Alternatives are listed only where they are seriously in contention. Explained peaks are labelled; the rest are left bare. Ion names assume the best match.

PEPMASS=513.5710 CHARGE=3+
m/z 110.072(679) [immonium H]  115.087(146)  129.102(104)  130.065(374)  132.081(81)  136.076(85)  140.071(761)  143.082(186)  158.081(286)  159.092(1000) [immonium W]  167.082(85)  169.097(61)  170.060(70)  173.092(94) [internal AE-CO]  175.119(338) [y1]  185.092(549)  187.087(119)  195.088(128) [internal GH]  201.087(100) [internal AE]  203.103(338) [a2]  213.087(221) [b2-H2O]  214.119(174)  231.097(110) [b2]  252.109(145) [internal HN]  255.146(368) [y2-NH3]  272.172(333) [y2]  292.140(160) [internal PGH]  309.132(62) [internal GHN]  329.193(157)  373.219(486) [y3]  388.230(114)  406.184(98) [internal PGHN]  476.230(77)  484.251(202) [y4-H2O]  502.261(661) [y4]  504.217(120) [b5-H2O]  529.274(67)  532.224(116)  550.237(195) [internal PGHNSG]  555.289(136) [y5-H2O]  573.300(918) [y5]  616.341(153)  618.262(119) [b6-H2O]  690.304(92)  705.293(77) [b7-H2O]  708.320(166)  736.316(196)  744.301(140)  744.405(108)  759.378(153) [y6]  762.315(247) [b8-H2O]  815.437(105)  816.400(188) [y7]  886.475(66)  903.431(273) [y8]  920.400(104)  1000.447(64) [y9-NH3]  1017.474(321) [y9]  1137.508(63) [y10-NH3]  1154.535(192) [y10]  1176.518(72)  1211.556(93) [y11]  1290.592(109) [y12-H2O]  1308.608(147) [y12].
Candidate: ETPGHNSGWAETPR, 0.99
Elemental formula: C65H95N21O23 | Calculated monoisotopic mass: 1537.6910 Da | Precursor mass error: +0.1 ppm | Explained intensity: 65% | Bond coverage: 12 of 13 | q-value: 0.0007

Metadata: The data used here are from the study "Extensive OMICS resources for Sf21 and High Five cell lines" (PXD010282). The study's record names Spodoptera frugiperda and Trichoplusia ni. Recorded for this sample: strain: Sf21; material: cells; extract: tryptic peptides, high pH reversed-phase prefractionated; method: MaxQuant Andromeda peak list, HCD FTMS. Protein digestion was performed with trypsin. Fragment m/z values are singly charged equivalents where a charge could be assigned, and as recorded otherwise.